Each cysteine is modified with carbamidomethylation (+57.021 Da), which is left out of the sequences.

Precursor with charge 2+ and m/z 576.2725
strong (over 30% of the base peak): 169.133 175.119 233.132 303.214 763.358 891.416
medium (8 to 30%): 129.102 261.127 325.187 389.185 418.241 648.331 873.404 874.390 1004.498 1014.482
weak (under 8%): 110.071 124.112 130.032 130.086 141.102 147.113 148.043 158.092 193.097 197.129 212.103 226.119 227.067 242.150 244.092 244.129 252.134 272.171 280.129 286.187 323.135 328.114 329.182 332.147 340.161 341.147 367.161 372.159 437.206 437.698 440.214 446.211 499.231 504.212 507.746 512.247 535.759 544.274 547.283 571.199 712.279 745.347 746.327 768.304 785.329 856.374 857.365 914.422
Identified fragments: 158.092 y1-NH3, 175.119 y1, 197.129 b2-CH4SO, 233.132 a2, 242.150 int(LQ), 244.092 int(QD), 244.129 int(DK), 261.127 b2, 286.187 y2-NH3, 303.214 y2, 325.187 b3-CH4SO, 372.159 b3-NH3, 389.185 b3, 418.241 y3, 437.206 y7-H2O++, 437.698 y7-NH3++, 440.214 b4-CH4SO, 446.211 y7++, 504.212 b4, 544.274 parent-CH4SO++, 547.283 y4, 648.331 y5, 745.347 y6-H2O, 746.327 y6-NH3, 763.358 y6, 785.329 b7-CH4SO, 873.404 y7-H2O, 874.390 y7-NH3, 891.416 y7, 1004.498 y8
Best candidate: M(+15.99)LQDTEDKR
Reliability: near certain
Modified residues: oxidation on M1 | Chemical formula: C45H78N14O19S | Mass error: +1.4 ppm | Matched intensity: 76% | Order not shown by the fragments: none

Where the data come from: Material from Homo sapiens was analysed. The sample: clinical group: histologically normal; time: adult; material: frontal cortex; extract: SDS-PAGE gel protein fractionation; method: gel fractionation, LTQ Orbitrap Elite; fraction: 11. Protease used: trypsin. For these spectra the fragmentation method was HCD.